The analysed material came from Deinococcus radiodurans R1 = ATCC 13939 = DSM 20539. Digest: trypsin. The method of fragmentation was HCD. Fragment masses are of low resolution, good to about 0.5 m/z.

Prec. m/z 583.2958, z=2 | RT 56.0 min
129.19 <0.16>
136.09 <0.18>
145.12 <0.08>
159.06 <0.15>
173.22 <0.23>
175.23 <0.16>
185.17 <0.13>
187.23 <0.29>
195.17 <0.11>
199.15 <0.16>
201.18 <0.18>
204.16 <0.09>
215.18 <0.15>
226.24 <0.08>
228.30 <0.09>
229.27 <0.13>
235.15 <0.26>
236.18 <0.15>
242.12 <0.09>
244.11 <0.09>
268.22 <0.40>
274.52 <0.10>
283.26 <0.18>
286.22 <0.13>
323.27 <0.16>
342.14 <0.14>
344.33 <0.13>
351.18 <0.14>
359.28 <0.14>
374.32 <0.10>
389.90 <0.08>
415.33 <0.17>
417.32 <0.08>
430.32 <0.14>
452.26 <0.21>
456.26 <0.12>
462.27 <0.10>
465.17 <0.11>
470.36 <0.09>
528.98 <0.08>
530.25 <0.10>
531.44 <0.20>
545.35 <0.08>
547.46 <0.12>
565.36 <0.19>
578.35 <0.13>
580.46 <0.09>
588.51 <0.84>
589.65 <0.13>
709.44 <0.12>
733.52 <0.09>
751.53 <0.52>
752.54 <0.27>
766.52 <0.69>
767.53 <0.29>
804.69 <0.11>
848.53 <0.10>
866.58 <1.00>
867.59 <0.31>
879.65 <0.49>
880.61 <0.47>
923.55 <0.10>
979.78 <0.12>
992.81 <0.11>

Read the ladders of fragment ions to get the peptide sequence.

The precursor ion (m/z 583.2958, charge 2+) has a neutral mass of 1164.577 Da.

For the y series, read from the C-terminus and start from water plus a proton (19.018):
y1 175.23: +156.21 = R
y3 359.28: +184.05 = a gap that fits A + L/I, or P + S (order open)
y4 430.32: +71.04 = A
y5 531.44: +101.12 = T
y6 588.51: +57.07 = G
y7 751.53: +163.02 = Y
y8 866.58: +115.05 = D
y9 979.78: +113.20 = L/I
MH+ exceeds the last y ion by 185.80, corresponding to a gap that fits W, or A + D, or E + G, or S + V (order open)

The b-ion series, read from the N-terminus, with a start of 1.007 (one proton):
b? 187.23: +186.22 = a gap that fits W, or A + D, or E + G, or S + V (order open)
b? 415.33: +228.10 = a gap that fits D + L/I, or E + V, or M + P, or N + N (order open)
b? 578.35: +163.02 = Y

The steps fix {186.22}LDYGTA{184.05}R, where a mass stands for residues that they leave open. L = Leu or Ile.

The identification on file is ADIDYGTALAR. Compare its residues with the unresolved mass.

AD weighs 186.064, for the gap of 186.22.
LA weighs 184.121, for the gap of 184.05.
Peptide mass: 1164.578 Da (calculated).

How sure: 99%
Explained peaks:
| m/z | ion |
|---|---|
| 136.09 | imm(Y) |
| 175.23 | y_1 |
| 187.23 | b_2 |
| 228.30 | y_2-18 |
| 229.27 | y_2-17 |
| 359.28 | y_3 |
| 415.33 | b_4 |
| 430.32 | y_4 |
| 531.44 | y_5 |
| 578.35 | b_5 |
| 588.51 | y_6 |
| 589.65 | y_6 isotope |
| 733.52 | y_7-18 |
| 751.53 | y_7 |
| 752.54 | y_7 isotope |
| 848.53 | y_8-18 |
| 866.58 | y_8 |
| 867.59 | y_8 isotope |
| 979.78 | y_9 |